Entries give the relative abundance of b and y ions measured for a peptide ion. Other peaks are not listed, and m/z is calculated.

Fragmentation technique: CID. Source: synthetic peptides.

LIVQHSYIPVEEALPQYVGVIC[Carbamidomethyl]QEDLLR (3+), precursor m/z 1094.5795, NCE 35
326.244|0.04 b3
339.700|0.02 b6++
387.211|0.02 y6++
401.287|0.04 y3
454.302|0.04 b4
467.227|0.07 y7++
477.774|0.02 b8++
516.314|0.07 y4
523.769|0.08 y8++
526.300|0.11 b9++
573.303|0.05 y9++
575.835|0.08 b10++
591.361|0.07 b5
601.814|0.06 y10++
640.356|0.10 b11++
645.357|0.11 y5
651.348|0.06 y11++
678.393|0.04 b6
704.877|0.09 b12++
732.879|0.13 y12++
740.396|0.26 b13++
773.415|0.14 y6
796.909|0.18 y13++
841.457|0.09 b7
845.435|1.00 y14++
901.977|0.23 y15++
909.493|0.15 b16++
933.446|0.47 y7
937.496|0.10 y16++
954.541|0.40 b8
991.025|0.15 b17++
1002.017|0.23 y17++
1040.559|0.77 b18++
1046.530|0.57 y8
1051.594|0.31 b9
1066.538|0.79 y18++
1069.070|0.26 b19++
1116.073|0.07 y19++
1118.604|0.34 b20++
1145.598|0.19 y9
1150.662|0.10 b10
1164.599|0.33 y20++
1175.146|0.20 b21++
1202.620|0.69 y10
1221.141|0.12 y21++
1255.162|0.11 b22++
1279.704|0.15 b11
1301.688|0.23 y11
1302.672|0.14 y22++
1319.191|0.06 b23++
1346.189|0.12 y23++
1383.712|0.13 b24++
1408.747|0.07 b12
1414.718|0.14 y24++
1441.226|0.03 b25++
1464.752|0.12 y12
1478.747|0.07 y25++
1479.784|0.17 b13
1497.768|0.21 b26++
1528.281|0.08 y26++
1554.310|0.37 b27++
1584.823|0.07 y27++
1592.868|0.65 b14
1689.921|0.41 b15
1802.947|0.02 y15
1817.980|0.01 b16
1873.984|0.03 y16

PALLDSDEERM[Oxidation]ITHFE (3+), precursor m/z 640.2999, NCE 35
282.181|0.08 b3
295.129|0.05 y2
395.265|0.03 b4
432.188|0.03 y3
475.232|0.04 y7++
510.292|0.06 b5
533.235|0.08 y4
539.753|0.06 y8++
563.772|0.02 b10++
597.324|0.04 b6
604.274|0.10 y9++
661.788|0.02 y10++
693.832|0.02 b12++
705.304|0.23 y11++
712.351|0.04 b7
744.356|0.04 b13++
762.817|0.24 y12++
793.355|0.02 y6
812.885|0.06 b14++
819.359|0.47 y13++
841.394|0.02 b8
875.901|1.00 y14++
886.420|0.06 b15++
911.420|0.36 y15++

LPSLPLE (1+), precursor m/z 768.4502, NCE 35
261.145|0.06 y2
298.176|0.10 b3
358.197|1.00 y3
411.260|0.39 b4
471.281|0.13 y4
508.313|0.09 b5
558.313|0.02 y5
621.397|0.30 b6
655.366|0.18 y6

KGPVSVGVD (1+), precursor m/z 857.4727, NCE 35
382.245|0.14 b4
389.203|0.03 y4
469.277|0.09 b5
476.235|0.05 y5
568.345|0.47 b6
625.367|0.15 b7
672.356|0.20 y7
724.435|1.00 b8
729.378|0.33 y8

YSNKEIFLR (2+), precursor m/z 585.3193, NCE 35
175.119|0.04 y1
251.103|0.05 b2
288.203|0.06 y2
365.146|0.03 b3
403.250|0.08 y6++
435.271|0.33 y3
460.272|0.45 y7++
493.241|0.08 b4
503.788|0.53 y8++
548.355|0.57 y4
622.283|0.15 b5
677.398|1.00 y5
735.367|0.10 b6
805.493|0.27 y6
882.436|0.04 b7
919.536|0.16 y7
995.520|0.08 b8
1006.568|0.04 y8